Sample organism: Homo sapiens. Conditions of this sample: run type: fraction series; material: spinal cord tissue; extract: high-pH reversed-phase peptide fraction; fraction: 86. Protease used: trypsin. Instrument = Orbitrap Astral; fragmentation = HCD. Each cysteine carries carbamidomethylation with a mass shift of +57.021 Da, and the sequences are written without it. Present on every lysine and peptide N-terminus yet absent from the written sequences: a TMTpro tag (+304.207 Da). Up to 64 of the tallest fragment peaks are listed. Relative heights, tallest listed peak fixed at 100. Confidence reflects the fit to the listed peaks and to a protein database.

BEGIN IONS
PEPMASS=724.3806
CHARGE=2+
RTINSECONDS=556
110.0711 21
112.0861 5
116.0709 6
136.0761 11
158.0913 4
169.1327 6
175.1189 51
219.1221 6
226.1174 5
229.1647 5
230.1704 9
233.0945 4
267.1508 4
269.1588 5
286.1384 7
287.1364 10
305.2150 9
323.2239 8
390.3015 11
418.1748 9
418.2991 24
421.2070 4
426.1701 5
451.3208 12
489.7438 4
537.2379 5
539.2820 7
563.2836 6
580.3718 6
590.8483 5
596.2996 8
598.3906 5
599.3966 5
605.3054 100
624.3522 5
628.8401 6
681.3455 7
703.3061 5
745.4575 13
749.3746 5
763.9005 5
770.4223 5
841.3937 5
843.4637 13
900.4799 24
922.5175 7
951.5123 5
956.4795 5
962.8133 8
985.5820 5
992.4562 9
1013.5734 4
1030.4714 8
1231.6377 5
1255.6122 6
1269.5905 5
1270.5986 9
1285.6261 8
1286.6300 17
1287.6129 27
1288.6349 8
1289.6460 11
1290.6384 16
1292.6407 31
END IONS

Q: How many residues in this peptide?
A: Residues: 9.

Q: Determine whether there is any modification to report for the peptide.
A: No modification to report.

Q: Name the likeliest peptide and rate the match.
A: IFYDGIMER (0.98)

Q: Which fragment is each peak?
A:
R-NH3 immonium	112.09
Y immonium	136.08
y1-NH3	158.09
y1	175.12
DGI internal	286.14
y2-NH3	287.14
whole tag	305.22
a1	390.30
y3-NH3	418.17
b1	418.30
y5	605.31
y6-NH3	703.31
b4	843.46
b5	900.48
b6	1013.57
y8	1030.47
b8-H2O	1255.61

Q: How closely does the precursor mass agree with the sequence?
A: The theoretical m/z is 724.3824, which gives an error of -2.4 ppm.